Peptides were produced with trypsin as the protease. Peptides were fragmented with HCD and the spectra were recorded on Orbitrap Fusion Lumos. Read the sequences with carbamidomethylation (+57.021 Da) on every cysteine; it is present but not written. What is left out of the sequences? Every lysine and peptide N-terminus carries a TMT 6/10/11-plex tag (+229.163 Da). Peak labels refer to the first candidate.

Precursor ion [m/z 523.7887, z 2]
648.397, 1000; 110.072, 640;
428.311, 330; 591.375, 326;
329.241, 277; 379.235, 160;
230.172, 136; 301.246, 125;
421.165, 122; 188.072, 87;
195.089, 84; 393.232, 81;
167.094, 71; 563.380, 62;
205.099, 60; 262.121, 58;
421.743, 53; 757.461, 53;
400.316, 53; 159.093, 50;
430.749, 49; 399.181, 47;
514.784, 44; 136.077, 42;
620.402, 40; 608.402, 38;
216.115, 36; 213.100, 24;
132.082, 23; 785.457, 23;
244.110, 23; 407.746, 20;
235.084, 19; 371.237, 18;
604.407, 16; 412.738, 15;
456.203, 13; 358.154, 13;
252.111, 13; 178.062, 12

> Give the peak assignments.
y1 +W (205.099) | y2 +G (262.121) | y3 +H (399.181) | y4 +G (456.203) | b1 +V (329.241) | b2 +V (428.311) | b3 +Y (591.375) | b4 +G (648.397) | b5 +H (785.457) | b5 2+ (393.232) | b6 2+ +G (421.743) | y2-H2O (244.110) | b6-H2O 2+ (412.738) | a1 (301.246) | a2 (400.316) | a3 (563.380) | a4 (620.402) | a5 (757.461) | p-H2O 2+ (514.784) | int. GH-CO (167.094) | int. GH (195.089) | int. GHG (252.111) | int. YGH (358.154) | H immonium (110.072) | Y immonium (136.077) | W immonium (159.093) | whole tag (230.172)

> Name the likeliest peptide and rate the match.
VVYGHGW, 99%